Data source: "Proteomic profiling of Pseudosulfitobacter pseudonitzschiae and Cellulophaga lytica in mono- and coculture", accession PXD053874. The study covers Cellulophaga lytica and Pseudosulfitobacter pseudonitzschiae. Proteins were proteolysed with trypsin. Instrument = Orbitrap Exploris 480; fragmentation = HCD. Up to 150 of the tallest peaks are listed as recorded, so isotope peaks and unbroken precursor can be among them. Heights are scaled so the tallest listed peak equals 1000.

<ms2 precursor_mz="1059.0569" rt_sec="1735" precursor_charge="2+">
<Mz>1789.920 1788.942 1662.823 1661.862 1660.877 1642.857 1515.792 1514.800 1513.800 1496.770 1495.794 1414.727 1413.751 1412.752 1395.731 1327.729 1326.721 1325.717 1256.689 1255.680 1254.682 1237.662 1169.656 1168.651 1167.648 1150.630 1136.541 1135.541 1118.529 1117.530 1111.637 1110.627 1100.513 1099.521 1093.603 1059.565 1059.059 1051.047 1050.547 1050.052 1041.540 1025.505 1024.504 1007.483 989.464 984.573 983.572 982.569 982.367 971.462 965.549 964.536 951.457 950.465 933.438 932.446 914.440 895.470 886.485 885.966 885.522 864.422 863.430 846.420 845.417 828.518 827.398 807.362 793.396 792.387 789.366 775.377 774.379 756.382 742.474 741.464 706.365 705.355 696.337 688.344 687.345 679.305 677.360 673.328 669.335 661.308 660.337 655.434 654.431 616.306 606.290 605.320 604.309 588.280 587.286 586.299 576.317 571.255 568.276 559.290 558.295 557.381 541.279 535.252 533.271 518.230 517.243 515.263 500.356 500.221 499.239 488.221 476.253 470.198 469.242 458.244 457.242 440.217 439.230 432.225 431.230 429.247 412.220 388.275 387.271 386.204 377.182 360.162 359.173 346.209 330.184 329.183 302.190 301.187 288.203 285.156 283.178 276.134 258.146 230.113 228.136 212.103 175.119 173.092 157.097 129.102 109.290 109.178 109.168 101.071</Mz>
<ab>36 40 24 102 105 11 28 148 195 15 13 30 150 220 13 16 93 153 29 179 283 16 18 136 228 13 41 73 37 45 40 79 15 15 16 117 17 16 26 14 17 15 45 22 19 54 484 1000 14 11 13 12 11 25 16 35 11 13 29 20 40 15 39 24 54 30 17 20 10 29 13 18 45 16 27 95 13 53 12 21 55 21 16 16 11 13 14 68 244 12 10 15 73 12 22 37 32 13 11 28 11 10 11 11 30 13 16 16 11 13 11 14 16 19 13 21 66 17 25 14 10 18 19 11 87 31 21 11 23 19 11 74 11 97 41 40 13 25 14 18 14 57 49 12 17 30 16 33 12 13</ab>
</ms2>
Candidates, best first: {"ATGVQFTSASGQPGSSPGIVIR": 0.99}
Chemical formula: C91H149N27O31
Theoretical neutral mass: 2116.0913 Da
Precursor mass error: +3.8 ppm
Explained intensity: 84%
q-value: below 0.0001
Source protein: TonB-dependent receptor plug (Celly_0671, F0RBA3)
Location: 147-168
Neutral mass: 2116.099 Da
Order taken from the database: A1-T2, G14-S15
Peak labels: y10+ (982.569), y10+ isotope (983.572), y13+ (1254.682), y6+ (654.431), y12+ (1167.648), y15+ (1412.752), y16+ (1513.800), y13+ isotope (1255.680), y14+ (1325.717), y15+ isotope (1413.751), y16+ isotope (1514.800), y12+ isotope (1168.651), y17+ (1660.877), a4+ (301.187), y7+ (741.464), y14+ isotope (1326.721), y3+ (387.271), y11+ (1110.627), b4+ (329.183), b12+ (1135.541), b6+ (604.309), y6+ isotope (655.434), b5+ (457.242), b3-H2O+ (212.103), b7-H2O+ (687.345), y10+ 2nd isotope (984.573), b9-H2O+ (845.417), b7+ (705.355), y1+ (175.119), b12-H2O+ (1117.530), b8-H2O+ (774.379), y2+ (288.203), b12+ isotope (1136.541), y9+ (885.522), y11+ isotope (1111.637), internal-GVQ (285.156), y18+ (1788.942), b9+ (863.430), b6-H2O+ (586.299), b12-H2O+ isotope (1118.529), b10-H2O+ (932.446), a6+ (576.317), internal-TGVQ (386.204), internal-GV-CO (129.102), b8+ (792.387), y13+ 2nd isotope (1256.689), y16+ 2nd isotope (1515.792), y7+ isotope (742.474), parent-NH3++ (1050.547), internal-QF (276.134), b5-H2O+ (439.230), b10+ (950.465), b9-H2O+ isotope (846.420), internal-QFT-H2O (359.173), b11+ (1007.483), b6-NH3+ (587.286), b5+ isotope (458.244), internal-QFT (377.182), b7-H2O+ isotope (688.344), y18-H2O++ (885.966), b11-H2O+ (989.464), y12+ 2nd isotope (1169.656), b3+ (230.113), b8-H2O+ isotope (775.377), a5+ (429.247), internal-GV (157.097), parent++ (1059.059), b5-NH3+ (440.217), y13-NH3+ (1237.662), y11-NH3+ (1093.603), y14+ 2nd isotope (1327.729), b10-NH3+ (933.438), internal-VQFT (476.253), parent-NH3++ isotope (1051.047), a7+ (677.360), y16-NH3+ (1496.770), internal-GVQF (432.225), internal-TGV (258.146), parent-H2O++ (1050.052), internal-VQ (228.136), imm. Q (101.071), y10-NH3+ (965.549), y12-NH3+ (1150.630), y15-NH3+ (1395.731), y16-H2O+ (1495.794), b2+ (173.092), a4+ isotope (302.190), y3+ isotope (388.275), y17-H2O+ (1642.857), b4+ isotope (330.184), y4+ (500.356), b8+ isotope (793.396), y5+ (557.381)